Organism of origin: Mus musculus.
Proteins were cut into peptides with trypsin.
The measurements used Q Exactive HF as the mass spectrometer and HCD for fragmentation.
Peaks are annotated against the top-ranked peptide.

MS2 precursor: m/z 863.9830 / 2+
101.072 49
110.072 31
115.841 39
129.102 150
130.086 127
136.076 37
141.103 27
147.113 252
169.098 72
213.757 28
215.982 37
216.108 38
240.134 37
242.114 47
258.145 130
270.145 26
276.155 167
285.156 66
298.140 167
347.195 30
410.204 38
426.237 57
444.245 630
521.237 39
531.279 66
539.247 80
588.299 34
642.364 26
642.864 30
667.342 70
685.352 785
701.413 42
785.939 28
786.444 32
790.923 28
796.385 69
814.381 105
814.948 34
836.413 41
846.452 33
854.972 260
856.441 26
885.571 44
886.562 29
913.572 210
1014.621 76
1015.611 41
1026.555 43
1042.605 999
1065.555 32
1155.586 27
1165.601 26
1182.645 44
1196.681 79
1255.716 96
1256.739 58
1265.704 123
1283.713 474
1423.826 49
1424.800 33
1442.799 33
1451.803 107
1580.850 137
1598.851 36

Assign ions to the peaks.
y1 +K 147.113
y2 +E 276.155
y3 +A 347.195
y4 +P 444.245
y5 +S 531.279
y6 +G 588.299
y7 +P 685.352
y10 +LVE 1026.555
y11 +R 1182.645
y13 +FI 1442.799
y14²⁺ +Q 785.939
b3 +VGQ 285.156
b6 +FIR 701.413
b8 +LV 913.572
b9 +E 1042.605
b11 +PG 1196.681
b12 +S 1283.713
b12²⁺ 642.364
b14 +PA 1451.803
b15 +E 1580.850
b15²⁺ 790.923
y1-NH3 130.086
y2-H2O 258.145
y4-H2O 426.237
y7-H2O 667.342
y8-H2O 796.385
y13-H2O 1424.800
b12-H2O 1265.704
a2 129.102
a8 885.571
a12 1255.716
precursor-H2O²⁺ 854.972
internal PA-CO 141.103
internal PA 169.098
internal PGS 242.114
internal PAE 298.140
internal PGSPA 410.204
internal PGSPAE 539.247
imm Q 101.072
b12²⁺ iso1 642.864
y14²⁺ iso1 786.444

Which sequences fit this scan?
VGQFIRLVEPGSPAEK (confidence 99%)

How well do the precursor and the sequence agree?
The calculated m/z comes out at 863.9780, for an error of +5.8 ppm.

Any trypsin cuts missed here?
Cleavage did not occur after R6; the total is 1.